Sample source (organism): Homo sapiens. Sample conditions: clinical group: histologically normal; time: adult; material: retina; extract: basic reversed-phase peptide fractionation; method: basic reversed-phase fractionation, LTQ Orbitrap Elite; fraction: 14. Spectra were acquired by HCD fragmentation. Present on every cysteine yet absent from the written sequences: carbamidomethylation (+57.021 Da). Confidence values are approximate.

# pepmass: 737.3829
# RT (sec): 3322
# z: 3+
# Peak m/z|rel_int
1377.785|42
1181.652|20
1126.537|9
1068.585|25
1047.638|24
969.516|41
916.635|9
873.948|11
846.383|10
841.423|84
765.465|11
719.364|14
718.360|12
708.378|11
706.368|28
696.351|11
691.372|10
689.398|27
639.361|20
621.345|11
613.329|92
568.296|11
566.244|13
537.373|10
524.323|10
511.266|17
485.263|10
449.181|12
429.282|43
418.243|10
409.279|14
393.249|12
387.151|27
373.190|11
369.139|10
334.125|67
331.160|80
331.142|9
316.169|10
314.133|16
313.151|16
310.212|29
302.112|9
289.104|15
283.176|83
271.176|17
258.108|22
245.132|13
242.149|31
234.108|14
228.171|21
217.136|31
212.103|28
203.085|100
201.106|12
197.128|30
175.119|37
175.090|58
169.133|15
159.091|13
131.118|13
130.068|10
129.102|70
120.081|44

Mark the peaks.
169.13 (PV-CO internal), 175.09 (a2), 197.13 (PV internal), 203.09 (b2), 212.10 (PN internal), 217.14 (ML-CO internal), 228.17 (VK internal), 234.11 (y2), 242.15 (LQ internal), 245.13 (ML internal), 258.11 (QE internal), 283.18 (PGK internal), 310.21 (PVI internal), 313.15 (y3-H2O), 314.13 (y3-NH3), 316.17 (AML internal), 331.16 (y3), 334.13 (b3), 369.14 (QEE-H2O internal), 373.19 (MLQ internal), 387.15 (QEE internal), 409.28 (PVIV internal), 485.26 (y9^2+), 511.27 (PMPGK internal), 537.37 (PVIVK internal), 613.33 (y6), 689.40 (y13^2+), 841.42 (y8), 969.52 (y9), 1068.59 (y10), 1377.79 (y13)

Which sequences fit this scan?
MAMLQEEPVIVKPMPGKPNT
Confidence: 99%
Other candidates: none

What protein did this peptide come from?
Transport and Golgi organization protein 1 homolog (MIA3, Q5JRA6), residues 1633 to 1652.

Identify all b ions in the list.
b2 and b3.